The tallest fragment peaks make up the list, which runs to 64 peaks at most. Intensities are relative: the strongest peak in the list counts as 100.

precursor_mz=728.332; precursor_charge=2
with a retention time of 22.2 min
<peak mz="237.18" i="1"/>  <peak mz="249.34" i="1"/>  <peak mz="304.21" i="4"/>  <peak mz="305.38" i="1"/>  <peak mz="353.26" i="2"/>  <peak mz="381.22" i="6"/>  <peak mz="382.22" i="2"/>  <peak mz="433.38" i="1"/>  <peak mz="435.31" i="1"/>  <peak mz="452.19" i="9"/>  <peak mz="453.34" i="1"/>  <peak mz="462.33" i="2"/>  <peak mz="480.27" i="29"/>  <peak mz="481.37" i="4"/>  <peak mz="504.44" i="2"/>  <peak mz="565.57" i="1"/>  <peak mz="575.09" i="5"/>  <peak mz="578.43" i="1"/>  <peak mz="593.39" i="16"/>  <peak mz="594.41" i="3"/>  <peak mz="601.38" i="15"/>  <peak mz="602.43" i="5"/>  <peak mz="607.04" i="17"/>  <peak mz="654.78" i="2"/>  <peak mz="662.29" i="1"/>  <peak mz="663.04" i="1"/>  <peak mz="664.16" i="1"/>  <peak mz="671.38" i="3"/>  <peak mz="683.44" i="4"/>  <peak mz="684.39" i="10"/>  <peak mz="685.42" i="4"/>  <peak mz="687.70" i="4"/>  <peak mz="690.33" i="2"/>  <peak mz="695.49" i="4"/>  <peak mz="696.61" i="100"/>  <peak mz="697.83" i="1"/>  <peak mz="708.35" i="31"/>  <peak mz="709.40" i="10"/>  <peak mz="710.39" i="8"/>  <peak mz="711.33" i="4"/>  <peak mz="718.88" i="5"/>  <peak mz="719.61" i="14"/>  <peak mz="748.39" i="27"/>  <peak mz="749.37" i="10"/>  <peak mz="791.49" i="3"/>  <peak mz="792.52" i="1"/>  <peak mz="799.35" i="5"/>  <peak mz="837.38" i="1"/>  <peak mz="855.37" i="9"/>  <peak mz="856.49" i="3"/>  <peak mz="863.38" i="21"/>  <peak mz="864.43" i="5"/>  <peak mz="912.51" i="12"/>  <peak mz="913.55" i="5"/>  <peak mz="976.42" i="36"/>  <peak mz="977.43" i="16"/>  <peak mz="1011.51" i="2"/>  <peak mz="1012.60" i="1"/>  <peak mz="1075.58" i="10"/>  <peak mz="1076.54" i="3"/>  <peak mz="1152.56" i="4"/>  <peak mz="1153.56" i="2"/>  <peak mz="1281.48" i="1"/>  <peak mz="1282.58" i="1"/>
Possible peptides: {"GGEHVIDM[Oxidation]PAEER": 0.99}
PTMs: oxidation on M8
Formula: C59H94N18O23S
Monoisotopic mass: 1454.6460 Da
Share of listed intensity explained: 62%
Backbone bonds with an ion: 9 of 12
Peak labels: 304.21 [y2]; 504.44 [y4]; 601.38 [y5]; 748.39 [y6]; 863.38 [y7]; 976.42 [y8]; 1075.58 [y9]; 607.04 [y10++]; 671.38 [y11++]; 381.22 [b4]; 480.27 [b5]; 593.39 [b6]; 708.35 [b7]; 855.37 [b8]; 1152.56 [b11]; 690.33 [b7-H2O]; 837.38 [b8-H2O]; 452.19 [a5]; 719.61 [parent-H2O++]; 382.22 [b4 isotope]; 481.37 [b5 isotope]; 594.41 [b6 isotope]; 602.43 [y5 isotope]; 709.40 [b7 isotope]; 749.37 [y6 isotope]; 856.49 [b8 isotope]; 864.43 [y7 isotope]; 977.43 [y8 isotope]; 1076.54 [y9 isotope]; 1153.56 [b11 isotope]

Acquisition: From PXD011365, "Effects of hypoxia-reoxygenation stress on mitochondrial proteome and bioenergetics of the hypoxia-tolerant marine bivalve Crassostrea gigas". Organism of origin: Magallana gigas. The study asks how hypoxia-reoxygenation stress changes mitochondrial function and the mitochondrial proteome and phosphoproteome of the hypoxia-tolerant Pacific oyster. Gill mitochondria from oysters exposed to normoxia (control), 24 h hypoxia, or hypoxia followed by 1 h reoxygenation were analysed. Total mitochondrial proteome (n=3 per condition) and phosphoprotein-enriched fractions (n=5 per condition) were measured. Conditions of this sample: material: gill mitochondria. The digestion used trypsin. These are CID spectra. Fragment m/z values are accurate only to about 0.5.